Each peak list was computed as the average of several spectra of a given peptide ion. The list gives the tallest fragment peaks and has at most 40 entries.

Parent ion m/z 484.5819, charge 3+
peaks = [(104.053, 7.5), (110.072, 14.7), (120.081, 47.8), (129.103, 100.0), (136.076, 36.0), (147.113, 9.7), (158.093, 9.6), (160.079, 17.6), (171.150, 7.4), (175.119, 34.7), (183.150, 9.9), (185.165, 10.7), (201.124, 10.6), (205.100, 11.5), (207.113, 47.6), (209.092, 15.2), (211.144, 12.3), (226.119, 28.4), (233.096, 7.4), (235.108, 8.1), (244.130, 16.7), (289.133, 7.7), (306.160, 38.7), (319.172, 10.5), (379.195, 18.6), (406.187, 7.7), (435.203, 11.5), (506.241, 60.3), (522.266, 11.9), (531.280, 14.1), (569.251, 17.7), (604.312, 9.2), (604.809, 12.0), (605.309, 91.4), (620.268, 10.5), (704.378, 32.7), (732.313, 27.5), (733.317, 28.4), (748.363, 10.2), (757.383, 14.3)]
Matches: {"DKFNDKVVAEMR": "99%"}
Modified residues: none
Formula: C62H102N18O20S
Explained intensity: 50%
Backbone bonds with an ion: 9 of 11
Ions assigned:
- imm. M, 104.053
- imm. F, 120.081
- y1-NH3+, 158.093
- y1+, 175.119
- b2-H2O+, 226.119
- b2+, 244.130
- y2-NH3+, 289.133
- y2+, 306.160
- y3+, 435.203
- y4+, 506.241
- y9-H2O++, 522.266
- y9++, 531.280
- y10++, 604.809
- y5+, 605.309
- b5+, 620.268
- y6+, 704.378
- b6+, 748.363

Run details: The sample material stems from Escherichia coli. Acquired with HCD fragmentation.